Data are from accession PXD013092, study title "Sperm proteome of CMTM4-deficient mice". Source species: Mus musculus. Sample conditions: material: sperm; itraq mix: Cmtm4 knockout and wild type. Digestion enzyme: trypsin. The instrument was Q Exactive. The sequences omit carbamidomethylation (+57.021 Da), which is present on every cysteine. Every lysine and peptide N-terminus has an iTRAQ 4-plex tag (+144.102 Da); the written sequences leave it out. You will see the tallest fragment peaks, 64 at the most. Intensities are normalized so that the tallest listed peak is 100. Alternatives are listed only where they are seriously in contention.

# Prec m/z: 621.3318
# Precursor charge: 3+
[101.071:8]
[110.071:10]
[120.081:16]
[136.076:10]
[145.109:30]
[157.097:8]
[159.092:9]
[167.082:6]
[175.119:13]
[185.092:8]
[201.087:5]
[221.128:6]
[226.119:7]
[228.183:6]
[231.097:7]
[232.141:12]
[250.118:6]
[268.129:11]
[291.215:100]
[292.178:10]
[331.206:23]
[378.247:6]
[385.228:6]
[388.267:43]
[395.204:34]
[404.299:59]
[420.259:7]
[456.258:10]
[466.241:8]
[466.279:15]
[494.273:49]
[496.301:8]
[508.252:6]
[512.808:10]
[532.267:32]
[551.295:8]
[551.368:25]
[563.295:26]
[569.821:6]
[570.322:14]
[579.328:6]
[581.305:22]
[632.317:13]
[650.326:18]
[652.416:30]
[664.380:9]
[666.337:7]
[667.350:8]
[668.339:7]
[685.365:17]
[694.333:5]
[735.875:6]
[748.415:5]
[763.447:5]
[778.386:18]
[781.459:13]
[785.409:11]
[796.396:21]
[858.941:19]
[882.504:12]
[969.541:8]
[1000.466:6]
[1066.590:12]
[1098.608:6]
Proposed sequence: SYVSSQPSTETFLK
Match confidence: almost certain, 99%
Mods: only the fixed ones
Molecular formula: C78[13C]6H132N18[15N]2O27
Bonds covered: 13 of 13
Taxon: Mus musculus
Precursor neutral mass: 1860.974 Da
Order not fixed by the main ion series: none
Marked peaks: y1 +K (291.215), y2 +L (404.299), y3 +F (551.368), y4 +T (652.416), y5 +E (781.459), y6 +T (882.504), y7 +S (969.541), y8 +P (1066.590), b1 +S (232.141), b2 +Y (395.204), b3 +V (494.273), b4 +S (581.305), b5 +S (668.339), b6 +Q (796.396), y5-H2O (763.447), b4-H2O (563.295), b5-H2O (650.326), b6-H2O (778.386), a3 (466.279), int. PS-CO (157.097), int. PS-H2O (167.082), int. PS (185.092), int. QP (226.119), int. TE (231.097), imm. Q (101.071), imm. F (120.081), imm. Y (136.076), cleaved tag (145.109)